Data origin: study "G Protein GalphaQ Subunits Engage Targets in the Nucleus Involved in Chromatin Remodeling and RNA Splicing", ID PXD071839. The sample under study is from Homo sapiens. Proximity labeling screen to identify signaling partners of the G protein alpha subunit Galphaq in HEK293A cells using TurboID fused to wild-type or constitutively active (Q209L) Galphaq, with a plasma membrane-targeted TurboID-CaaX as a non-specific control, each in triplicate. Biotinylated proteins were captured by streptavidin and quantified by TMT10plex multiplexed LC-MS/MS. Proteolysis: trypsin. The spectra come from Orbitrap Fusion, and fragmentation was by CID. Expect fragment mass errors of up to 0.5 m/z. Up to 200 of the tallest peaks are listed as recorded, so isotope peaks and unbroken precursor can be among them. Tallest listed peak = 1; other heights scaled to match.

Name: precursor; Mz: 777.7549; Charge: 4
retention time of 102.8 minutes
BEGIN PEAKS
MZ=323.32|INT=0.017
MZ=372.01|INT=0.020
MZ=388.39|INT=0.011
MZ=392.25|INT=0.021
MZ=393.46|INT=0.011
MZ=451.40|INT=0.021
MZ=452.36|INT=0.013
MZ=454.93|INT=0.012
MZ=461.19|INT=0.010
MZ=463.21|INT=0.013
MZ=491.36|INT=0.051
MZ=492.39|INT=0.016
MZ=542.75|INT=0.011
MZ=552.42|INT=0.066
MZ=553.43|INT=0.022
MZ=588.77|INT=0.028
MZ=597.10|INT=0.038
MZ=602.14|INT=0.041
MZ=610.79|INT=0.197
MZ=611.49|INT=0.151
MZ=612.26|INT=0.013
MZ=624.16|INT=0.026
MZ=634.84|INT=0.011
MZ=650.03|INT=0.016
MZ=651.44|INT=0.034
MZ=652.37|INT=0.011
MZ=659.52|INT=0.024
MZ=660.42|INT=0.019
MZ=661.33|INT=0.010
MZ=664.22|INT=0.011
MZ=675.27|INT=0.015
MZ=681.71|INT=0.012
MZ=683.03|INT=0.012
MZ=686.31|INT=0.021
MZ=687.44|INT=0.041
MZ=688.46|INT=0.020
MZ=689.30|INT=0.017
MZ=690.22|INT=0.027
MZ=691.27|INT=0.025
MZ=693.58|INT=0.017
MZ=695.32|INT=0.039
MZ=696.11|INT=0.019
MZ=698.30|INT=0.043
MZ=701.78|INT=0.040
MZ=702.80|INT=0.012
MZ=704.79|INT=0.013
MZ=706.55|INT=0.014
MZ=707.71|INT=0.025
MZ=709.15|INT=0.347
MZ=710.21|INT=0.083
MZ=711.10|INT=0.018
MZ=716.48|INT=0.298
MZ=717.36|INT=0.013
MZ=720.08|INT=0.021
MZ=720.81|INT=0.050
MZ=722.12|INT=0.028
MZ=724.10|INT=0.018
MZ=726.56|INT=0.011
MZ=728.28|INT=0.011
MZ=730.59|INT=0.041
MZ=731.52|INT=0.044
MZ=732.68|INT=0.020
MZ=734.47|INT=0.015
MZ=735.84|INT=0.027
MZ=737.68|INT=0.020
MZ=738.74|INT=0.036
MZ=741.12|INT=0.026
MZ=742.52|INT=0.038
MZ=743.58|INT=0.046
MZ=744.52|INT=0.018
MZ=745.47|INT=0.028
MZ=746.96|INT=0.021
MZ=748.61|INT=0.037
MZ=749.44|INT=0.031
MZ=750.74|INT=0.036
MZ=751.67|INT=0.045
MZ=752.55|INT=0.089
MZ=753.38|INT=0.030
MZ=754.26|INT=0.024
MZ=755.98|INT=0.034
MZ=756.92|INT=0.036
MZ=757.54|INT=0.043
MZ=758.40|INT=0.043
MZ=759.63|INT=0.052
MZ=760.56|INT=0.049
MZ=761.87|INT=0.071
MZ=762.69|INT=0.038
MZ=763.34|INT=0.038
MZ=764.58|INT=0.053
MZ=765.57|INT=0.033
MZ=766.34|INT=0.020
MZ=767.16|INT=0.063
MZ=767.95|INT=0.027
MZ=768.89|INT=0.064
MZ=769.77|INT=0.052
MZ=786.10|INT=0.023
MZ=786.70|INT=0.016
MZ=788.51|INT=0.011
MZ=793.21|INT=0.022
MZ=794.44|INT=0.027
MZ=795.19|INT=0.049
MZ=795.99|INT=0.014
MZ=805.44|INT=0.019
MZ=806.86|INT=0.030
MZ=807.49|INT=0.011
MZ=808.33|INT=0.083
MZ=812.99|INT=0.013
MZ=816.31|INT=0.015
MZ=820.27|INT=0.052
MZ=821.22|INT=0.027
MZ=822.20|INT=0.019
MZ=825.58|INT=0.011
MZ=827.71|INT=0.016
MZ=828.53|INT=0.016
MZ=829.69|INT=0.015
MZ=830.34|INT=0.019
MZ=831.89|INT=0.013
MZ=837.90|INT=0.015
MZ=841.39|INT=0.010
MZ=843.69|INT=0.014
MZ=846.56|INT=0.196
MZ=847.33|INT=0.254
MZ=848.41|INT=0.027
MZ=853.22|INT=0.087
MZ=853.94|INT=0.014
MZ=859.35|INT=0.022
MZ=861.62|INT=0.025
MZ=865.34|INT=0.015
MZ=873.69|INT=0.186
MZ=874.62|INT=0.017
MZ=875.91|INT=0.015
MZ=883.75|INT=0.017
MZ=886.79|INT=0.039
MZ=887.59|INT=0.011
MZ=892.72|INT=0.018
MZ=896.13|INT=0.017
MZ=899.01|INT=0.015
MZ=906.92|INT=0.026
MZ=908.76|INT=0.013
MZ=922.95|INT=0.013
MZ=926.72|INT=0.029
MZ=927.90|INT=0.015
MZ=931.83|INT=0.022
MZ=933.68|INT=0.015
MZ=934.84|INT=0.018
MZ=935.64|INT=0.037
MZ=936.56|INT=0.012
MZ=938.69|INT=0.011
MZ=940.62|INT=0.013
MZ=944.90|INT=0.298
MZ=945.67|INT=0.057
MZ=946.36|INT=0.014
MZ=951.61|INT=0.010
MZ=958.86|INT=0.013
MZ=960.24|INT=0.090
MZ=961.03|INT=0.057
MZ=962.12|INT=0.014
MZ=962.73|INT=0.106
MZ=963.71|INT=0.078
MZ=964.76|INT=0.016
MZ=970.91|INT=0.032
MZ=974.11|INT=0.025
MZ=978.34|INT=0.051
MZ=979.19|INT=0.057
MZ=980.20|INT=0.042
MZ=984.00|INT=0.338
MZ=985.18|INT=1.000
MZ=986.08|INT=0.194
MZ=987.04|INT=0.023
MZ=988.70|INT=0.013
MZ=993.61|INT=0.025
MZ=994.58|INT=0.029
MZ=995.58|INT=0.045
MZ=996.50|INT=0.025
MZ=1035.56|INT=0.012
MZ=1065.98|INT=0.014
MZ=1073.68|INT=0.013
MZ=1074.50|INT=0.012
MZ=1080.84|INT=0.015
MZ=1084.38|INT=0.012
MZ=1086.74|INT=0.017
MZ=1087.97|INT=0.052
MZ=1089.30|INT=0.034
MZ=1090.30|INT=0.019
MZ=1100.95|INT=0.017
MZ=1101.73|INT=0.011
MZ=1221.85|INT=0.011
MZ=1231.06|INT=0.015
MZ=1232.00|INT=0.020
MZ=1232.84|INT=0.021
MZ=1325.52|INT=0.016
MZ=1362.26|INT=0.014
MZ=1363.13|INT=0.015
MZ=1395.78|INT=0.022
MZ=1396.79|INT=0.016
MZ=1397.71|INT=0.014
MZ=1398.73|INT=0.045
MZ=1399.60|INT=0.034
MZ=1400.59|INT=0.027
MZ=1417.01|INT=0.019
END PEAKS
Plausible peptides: {"(tmtpro)-SVPVTK(tmtpro)PVPVTK(tmtpro)PITVTK(tmtpro)": 0.99}
Modified residues: a TMTpro tag on the N-terminus, a TMTpro tag on K6, a TMTpro tag on K12 and a TMTpro tag on K18; Elemental formula: C120[13C]28H255N25[15N]8O36; Mass error: +2.1 ppm; Share of listed intensity explained: 27%; Cleavages seen: 10 of 17; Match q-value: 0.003; Protein match: Zinc finger protein 512B (ZNF512B, Q96KM6); Location: 263-280; Organism: Homo sapiens; Order not fixed by the main ion series: P3-V4, T5-K6, P7-V8, P9-K12, P13-I14
Fragment matches:
ion	m/z
y1	451.40
y2	552.42
y3	651.44
y4	752.55
y6	962.73
y10 2+	846.56
y12 2+	944.90
y14 3+	808.33
y16 3+	873.69
b1	392.25
b2	491.36
b4	687.44
b6 2+	610.79
b8 2+	709.15
b12 3+	716.48
b16 3+	853.22
b2 13C	492.39
y2 13C	553.43
y3 13C	652.37
b4 13C	688.46
y4 13C	753.38
y6 13C	963.71